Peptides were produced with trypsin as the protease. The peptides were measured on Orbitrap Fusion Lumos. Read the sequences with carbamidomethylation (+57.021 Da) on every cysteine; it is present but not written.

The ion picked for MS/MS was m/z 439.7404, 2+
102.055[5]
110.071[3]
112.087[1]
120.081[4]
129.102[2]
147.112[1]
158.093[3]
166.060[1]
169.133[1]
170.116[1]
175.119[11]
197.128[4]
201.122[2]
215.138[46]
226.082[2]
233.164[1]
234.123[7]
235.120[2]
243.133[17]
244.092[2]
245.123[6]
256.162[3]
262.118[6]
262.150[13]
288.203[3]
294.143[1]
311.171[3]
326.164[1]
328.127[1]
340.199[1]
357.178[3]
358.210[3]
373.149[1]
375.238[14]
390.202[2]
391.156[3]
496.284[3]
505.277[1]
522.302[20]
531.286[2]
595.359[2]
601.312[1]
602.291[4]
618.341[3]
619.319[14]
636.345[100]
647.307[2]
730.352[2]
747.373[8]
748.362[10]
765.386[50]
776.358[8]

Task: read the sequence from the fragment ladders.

At charge 2+, a precursor m/z of 439.7404 gives a neutral mass of 877.466 Da.

The y-ion series, read from the C-terminus, with a start of 19.018 (water plus a proton):
y1 175.119: +156.101 = R
y2 262.150: +87.031 = S
y3 375.238: +113.088 = L/I
y4 522.302: +147.064 = F
y5 636.345: +114.043 = N
y6 765.386: +129.041 = E
Delta (MH+ - last y): 113.09 = L/I

Stepping through the b ions from the N-terminus, beginning from a proton (1.007):
b2 243.133: +242.126 = maybe E + L/I, or K + N; order not shown
b3 357.178: +114.045 = N

The peptide comes out as LENFLSR, calculated mass 877.466 Da. The mass differences alone cannot distinguish L from I.

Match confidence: almost certain, 99%
Matched peaks:
mz,ion
102.055,immonium E
112.087,immonium R-NH3
120.081,immonium F
158.093,y1-NH3+
175.119,y1+
201.122,int LS
215.138,a2+
226.082,int EN-H2O
234.123,int NF-CO
243.133,b2+
244.092,int EN
245.123,y2-NH3+
262.118,int NF
262.150,y2+
357.178,b3+
358.210,y3-NH3+
375.238,y3+
505.277,y4-NH3+
522.302,y4+
619.319,y5-NH3+
636.345,y5+
747.373,y6-H2O+
748.362,y6-NH3+
765.386,y6+